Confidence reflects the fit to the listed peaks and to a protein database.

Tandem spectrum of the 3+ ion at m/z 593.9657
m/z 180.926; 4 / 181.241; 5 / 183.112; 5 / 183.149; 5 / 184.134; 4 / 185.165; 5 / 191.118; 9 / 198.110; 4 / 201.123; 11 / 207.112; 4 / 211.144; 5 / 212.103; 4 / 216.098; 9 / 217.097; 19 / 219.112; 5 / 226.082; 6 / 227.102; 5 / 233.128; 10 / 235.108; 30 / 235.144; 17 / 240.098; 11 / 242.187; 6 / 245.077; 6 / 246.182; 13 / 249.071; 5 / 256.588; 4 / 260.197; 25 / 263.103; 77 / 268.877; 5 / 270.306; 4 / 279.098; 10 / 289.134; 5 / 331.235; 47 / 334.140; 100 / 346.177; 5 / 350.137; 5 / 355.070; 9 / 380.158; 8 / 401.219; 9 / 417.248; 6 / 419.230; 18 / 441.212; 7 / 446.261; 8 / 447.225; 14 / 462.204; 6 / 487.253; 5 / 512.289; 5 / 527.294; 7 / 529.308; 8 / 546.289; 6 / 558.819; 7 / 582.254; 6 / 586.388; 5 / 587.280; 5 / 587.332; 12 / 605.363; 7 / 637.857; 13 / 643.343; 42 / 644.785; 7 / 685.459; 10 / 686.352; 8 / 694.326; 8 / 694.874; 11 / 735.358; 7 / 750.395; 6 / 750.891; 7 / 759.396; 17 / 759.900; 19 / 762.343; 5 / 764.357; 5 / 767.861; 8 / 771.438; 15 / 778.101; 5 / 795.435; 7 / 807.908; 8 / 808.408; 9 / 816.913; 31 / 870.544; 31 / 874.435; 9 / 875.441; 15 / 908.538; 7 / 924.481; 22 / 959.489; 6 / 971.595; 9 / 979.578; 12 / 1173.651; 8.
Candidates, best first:
  FDENTGHAFRPYVVK - firm
Modifications: none | Formula: C82H118N22O23 | Precursor error: +0.7 ppm | Intensity explained: 30% | Observed mass: 1778.875 Da | Peptide ends: one end was not made by the enzyme
Labelled peaks: 246.18 (y2), 605.36 (y5), 908.54 (y7), 979.58 (y8), 558.82 (y9^2), 1173.65 (y10), 587.33 (y10^2), 637.86 (y11^2), 694.87 (y12^2), 759.40 (y13^2), 816.91 (y14^2), 263.10 (b2), 767.86 (b13^2), 446.26 (y7-NH3^2), 750.40 (y13-H2O^2), 750.89 (y13-NH3^2), 807.91 (y14-H2O^2), 808.41 (y14-NH3^2), 235.11 (a2), 759.90 (y13^2 13C)

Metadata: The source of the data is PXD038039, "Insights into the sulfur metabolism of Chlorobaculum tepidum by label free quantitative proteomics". The biological material was derived from Chlorobaculum tepidum TLS. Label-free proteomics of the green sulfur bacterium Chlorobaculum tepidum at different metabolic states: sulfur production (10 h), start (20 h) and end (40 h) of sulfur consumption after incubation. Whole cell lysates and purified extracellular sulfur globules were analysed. Sample conditions: material: whole cell lysate; time: 20 hours post incubation. Peptides were produced with trypsin as the protease. Tandem mass spectra were obtained by HCD.